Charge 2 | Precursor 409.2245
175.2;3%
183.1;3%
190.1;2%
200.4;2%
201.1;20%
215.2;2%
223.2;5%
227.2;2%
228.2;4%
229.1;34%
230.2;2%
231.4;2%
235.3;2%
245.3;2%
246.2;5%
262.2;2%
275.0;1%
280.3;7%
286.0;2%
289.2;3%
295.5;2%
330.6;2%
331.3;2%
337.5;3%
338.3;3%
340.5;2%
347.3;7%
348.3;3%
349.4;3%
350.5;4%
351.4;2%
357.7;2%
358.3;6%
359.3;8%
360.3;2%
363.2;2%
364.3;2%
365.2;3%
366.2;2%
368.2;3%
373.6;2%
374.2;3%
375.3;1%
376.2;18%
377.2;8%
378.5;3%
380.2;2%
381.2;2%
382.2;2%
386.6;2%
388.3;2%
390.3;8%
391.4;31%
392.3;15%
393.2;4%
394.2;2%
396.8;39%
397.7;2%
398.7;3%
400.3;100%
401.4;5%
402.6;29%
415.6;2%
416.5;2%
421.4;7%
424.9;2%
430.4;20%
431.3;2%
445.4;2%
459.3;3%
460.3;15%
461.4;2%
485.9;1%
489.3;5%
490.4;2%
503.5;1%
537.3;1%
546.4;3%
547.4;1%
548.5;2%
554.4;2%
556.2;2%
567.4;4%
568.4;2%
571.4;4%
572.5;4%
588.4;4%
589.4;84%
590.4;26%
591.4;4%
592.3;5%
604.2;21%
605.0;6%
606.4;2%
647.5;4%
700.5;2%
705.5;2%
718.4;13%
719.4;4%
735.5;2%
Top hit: VEETIAR
Confidence: very strong
Close rivals: -
Modifications: none
Chemical formula: C34H60N10O13
Precursor error: +0.4 ppm
Intensity explained: 46%
Cleavages seen: 6 of 6
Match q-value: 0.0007
Order not fixed by the main ion series: none
Ions assigned: 400.3 parent-H2O++, 589.4 y5+, 229.1 b2+, 590.4 y5+ iso1, 201.1 a2+, 460.3 y4+, 718.4 y6+, 359.3 y3+, 246.2 y2+, 719.4 y6+ iso1, 228.2 y2-H2O+, 571.4 y5-H2O+, 175.2 y1+, 459.3 b4+, 360.3 y3+ iso1, 461.4 y4+ iso1

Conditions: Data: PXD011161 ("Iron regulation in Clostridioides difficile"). Source organism: Clostridioides difficile 050-P50-2011. Experimental condition: material: cells (cytoplasmic proteome); genotype: wild type; treatment: high iron; dose: 15 µM iron; time: exponential growth phase; medium: Clostridium difficile minimal medium (CDMM). Peptides were produced with trypsin as the protease. Instrument and fragmentation method: LTQ Orbitrap Elite, CID. Fragment masses are of low resolution, good to about 0.5 m/z.